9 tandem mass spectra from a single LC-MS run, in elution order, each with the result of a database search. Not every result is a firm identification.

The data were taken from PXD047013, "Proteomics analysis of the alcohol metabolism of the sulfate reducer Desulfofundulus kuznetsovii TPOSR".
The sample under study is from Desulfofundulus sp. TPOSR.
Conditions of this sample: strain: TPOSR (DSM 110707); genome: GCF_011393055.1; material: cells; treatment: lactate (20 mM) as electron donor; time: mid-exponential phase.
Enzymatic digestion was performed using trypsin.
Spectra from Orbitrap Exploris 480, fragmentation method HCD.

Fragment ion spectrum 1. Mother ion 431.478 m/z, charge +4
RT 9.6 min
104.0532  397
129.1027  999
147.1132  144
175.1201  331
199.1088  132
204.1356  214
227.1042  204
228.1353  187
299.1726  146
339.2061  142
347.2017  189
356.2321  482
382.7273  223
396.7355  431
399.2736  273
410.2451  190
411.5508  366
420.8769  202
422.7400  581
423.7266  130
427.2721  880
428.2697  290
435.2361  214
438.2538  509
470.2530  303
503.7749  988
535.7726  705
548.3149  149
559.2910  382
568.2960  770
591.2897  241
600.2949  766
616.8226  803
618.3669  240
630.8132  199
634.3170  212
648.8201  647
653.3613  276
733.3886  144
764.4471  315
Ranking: {"KAGVAPEMM[Oxidation]VHRGPAR": 0.95}
Calculated mass: 1721.8818 Da
Order taken from the database: K1-V4, H11-A15
Peaks accounted for:
  503.7749 y9-CH4SO++
  427.2721 b5
  616.8226 y11-CH4SO++
  568.2960 y10-CH4SO++
  600.2949 y10++
  535.7726 y9++
  648.8201 y11++
  438.2538 y8-CH4SO++
  356.2321 b4
  396.7355 y7++
  104.0532 imm M
  175.1201 y1
  470.2530 y8++
  653.3613 b7
  399.2736 a5
  591.2897 y10-H2O++
  410.2451 b5-NH3
  347.2017 y6++
  228.1353 int. AGV
  299.1726 int. AGVA
  339.2061 b4-NH3

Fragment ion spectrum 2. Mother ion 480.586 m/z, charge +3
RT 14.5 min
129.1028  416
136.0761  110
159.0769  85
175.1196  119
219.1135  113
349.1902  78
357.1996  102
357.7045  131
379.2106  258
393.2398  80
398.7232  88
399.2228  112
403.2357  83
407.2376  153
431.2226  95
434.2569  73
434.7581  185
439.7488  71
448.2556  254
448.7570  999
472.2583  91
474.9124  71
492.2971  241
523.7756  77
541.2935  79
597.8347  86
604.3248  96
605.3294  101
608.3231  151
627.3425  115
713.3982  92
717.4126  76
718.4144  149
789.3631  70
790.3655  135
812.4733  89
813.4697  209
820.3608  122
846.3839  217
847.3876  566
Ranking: {"GEYREGQKIFGR": 0.99}
Calculated mass: 1438.7317 Da
Order taken from the database: G1-E2, Y3-E5, G6-Q7, F10-G11
Peaks accounted for:
  379.2106 y3
  492.2971 y4
  820.3608 b7
  175.1196 y1
  627.3425 y10++
  136.0761 imm Y
  159.0769 a2
  403.2357 y7++
  474.9124 p-NH3+++

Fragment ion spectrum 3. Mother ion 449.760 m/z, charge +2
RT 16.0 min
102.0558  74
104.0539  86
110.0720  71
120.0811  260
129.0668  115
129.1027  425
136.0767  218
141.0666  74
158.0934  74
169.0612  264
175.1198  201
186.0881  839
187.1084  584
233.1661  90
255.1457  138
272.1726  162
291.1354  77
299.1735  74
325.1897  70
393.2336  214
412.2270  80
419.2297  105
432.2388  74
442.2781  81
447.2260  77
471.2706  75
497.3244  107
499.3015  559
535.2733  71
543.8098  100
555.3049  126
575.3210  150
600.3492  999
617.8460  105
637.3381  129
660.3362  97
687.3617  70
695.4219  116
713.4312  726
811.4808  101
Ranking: {"GQLTGGIPR": 0.99}
Calculated mass: 897.5032 Da
Order taken from the database: G1-Q2, G6-I7
Peaks accounted for:
  600.3492 y6
  186.0881 b2
  713.4312 y7
  499.3015 y5
  169.0612 b2-NH3
  175.1198 y1
  272.1726 y2
  255.1457 y2-NH3
  695.4219 y7-H2O
  442.2781 y4
  158.0934 a2
  299.1735 b3
  325.1897 int. GGIP

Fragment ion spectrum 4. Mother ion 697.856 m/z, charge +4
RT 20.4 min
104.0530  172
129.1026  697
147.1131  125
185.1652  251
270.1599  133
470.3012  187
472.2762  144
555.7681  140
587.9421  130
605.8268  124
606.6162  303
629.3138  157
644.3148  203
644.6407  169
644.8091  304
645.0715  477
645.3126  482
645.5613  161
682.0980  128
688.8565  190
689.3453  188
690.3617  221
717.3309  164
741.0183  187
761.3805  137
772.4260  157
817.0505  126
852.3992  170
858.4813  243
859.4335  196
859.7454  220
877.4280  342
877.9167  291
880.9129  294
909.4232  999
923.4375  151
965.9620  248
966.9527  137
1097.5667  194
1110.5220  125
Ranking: {"LVKEVASMLGGGGGGRPDM[Oxidation]AQAGGKDASR": 0.90}
Calculated mass: 2787.3756 Da
Order taken from the database: L1-V2, K3-E4, A6-M8, G12-Q21, G23-R29
Peaks accounted for:
  909.4232 y20++
  877.4280 y20-CH4SO++
  606.6162 y20+++
  880.9129 y19++
  185.1652 a2
  965.9620 y21++
  858.4813 b8
  690.3617 y7
  644.3148 y21+++
  859.4335 y27+++
  470.3012 b4
  104.0530 imm M
  852.3992 y18++
  761.3805 y8
  1110.5220 y24++

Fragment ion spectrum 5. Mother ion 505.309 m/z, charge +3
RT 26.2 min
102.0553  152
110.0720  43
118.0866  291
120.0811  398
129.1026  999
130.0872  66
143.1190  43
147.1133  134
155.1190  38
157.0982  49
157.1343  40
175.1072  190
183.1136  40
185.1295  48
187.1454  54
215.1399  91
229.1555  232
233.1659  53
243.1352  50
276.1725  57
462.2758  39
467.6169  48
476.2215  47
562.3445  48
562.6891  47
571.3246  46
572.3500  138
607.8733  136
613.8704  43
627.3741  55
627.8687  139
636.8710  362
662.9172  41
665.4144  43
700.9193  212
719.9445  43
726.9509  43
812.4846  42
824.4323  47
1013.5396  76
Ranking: {"LKELQERFPLLK": 0.99}
Calculated mass: 1512.9028 Da
Order taken from the database: L4-P9
Peaks accounted for:
  129.1026 y1-H2O
  120.0811 imm F
  636.8710 y10++
  700.9193 y11++
  102.0553 imm E
  627.8687 b10++
  572.3500 y9++
  147.1133 y1
  130.0872 y1-NH3
  187.1454 y3++
  467.6169 y11+++
  571.3246 b9++

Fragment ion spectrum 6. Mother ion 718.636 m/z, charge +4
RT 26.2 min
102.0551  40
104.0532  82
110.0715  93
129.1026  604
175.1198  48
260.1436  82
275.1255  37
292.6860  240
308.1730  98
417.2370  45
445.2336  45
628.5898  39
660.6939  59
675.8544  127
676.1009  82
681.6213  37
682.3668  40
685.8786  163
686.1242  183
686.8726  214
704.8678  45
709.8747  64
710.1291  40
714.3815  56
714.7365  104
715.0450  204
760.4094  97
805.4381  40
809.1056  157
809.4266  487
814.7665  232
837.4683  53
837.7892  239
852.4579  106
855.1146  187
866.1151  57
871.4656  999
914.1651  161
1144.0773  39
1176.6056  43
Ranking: {"MKGLYALDRAEQLHRPQDNIFVTR": 0.90}
Calculated mass: 2870.4974 Da
Order taken from the database: A6-D8, R9-T23
Peaks accounted for:
  871.4656 y22+++
  814.7665 y20+++
  686.1242 y23++++ M+1
  685.8786 y23++++
  914.1651 y23+++
  852.4579 y21+++
  760.4094 y19+++
  110.0715 imm H
  260.1436 b2
  104.0532 imm M
  660.6939 y16+++
  714.3815 p-NH3++++
  175.1198 y1
  102.0551 imm E

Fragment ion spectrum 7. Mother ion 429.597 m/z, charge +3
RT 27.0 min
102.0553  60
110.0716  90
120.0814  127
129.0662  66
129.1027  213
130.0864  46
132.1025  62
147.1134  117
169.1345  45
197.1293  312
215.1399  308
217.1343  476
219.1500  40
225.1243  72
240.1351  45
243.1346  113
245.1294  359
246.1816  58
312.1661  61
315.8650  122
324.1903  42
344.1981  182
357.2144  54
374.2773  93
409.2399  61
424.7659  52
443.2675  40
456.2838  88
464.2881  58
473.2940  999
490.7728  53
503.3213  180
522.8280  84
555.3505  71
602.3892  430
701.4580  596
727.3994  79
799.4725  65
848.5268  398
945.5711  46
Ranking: {"EIVPFVVEKVK": 0.99}
Calculated mass: 1285.7646 Da
Order taken from the database: E1-I2
Peaks accounted for:
  473.2940 y8++
  701.4580 y6
  217.1343 int. PF-CO
  602.3892 y5
  848.5268 y7
  245.1294 int. PF
  197.1293 int. VP
  215.1399 a2
  129.1027 y1-H2O
  344.1981 int. VPF
  503.3213 y4
  120.0814 imm F
  315.8650 y8+++
  147.1134 y1
  243.1346 b2
  374.2773 y3
  456.2838 int. VVEK
  522.8280 y9++
  225.1243 b2-H2O
  102.0553 a1
  246.1816 y2
  464.2881 y8-H2O++
  357.2144 int. VEK
  424.7659 y7++
  945.5711 y8
  130.0864 y1-NH3
  169.1345 int. VP-CO
  324.1903 b3-H2O
  443.2675 int. VPFV

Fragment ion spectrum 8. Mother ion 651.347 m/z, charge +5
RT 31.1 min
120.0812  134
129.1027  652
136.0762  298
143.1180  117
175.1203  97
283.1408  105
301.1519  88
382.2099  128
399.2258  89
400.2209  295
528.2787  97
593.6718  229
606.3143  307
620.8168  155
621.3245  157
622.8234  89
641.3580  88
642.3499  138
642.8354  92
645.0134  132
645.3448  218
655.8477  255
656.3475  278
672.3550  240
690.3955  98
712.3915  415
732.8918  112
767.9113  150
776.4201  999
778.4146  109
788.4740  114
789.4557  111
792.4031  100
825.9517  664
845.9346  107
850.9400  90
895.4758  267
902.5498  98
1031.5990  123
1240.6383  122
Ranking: {"GIEDAKKNM[Oxidation]IQVPLSGTTIPHEVIGEFGAGK": 0.60, "other": 0.40}
Peaks accounted for:
  129.1027 y1-H2O
  672.3550 b12++
  620.8168 y12++
  120.0812 imm F
  1240.6383 y12
  143.1180 a2
  778.4146 y8
  622.8234 b11++

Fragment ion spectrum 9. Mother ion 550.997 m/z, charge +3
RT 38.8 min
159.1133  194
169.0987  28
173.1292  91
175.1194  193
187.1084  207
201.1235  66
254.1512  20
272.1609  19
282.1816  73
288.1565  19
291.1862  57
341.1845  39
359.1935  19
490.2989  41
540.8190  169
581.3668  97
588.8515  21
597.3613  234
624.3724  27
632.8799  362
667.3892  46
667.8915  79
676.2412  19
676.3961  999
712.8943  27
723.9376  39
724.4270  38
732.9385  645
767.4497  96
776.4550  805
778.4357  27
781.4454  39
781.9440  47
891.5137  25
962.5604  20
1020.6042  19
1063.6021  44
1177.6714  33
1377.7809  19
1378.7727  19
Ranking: {"VSLSAITALVDRLHR": 0.99}
Calculated mass: 1649.9577 Da
Order taken from the database: A8-D11, R12-H14
Peaks accounted for:
  676.3961 y12++
  776.4550 y14++
  732.9385 y13++
  632.8799 y11++
  597.3613 y10++
  187.1084 b2
  159.1133 a2
  175.1194 y1
  540.8190 y9++
  581.3668 y4
  767.4497 y14-H2O++
  173.1292 int. SL-CO
  282.1816 b3-H2O
  201.1235 int. SL
  291.1862 y4++
  667.3892 y12-H2O++
  1063.6021 y9-NH3
  490.2989 y8++
  723.9376 y13-H2O++
  724.4270 y13-NH3++
  169.0987 b2-H2O
  624.3724 y11-NH3++
  778.4357 y6-NH3
  891.5137 y7-NH3
  588.8515 y10-NH3++
  254.1512 int. LSA-H2O
  962.5604 y8-NH3
  288.1565 int. SLS
  272.1609 int. LSA
  359.1935 int. SLSA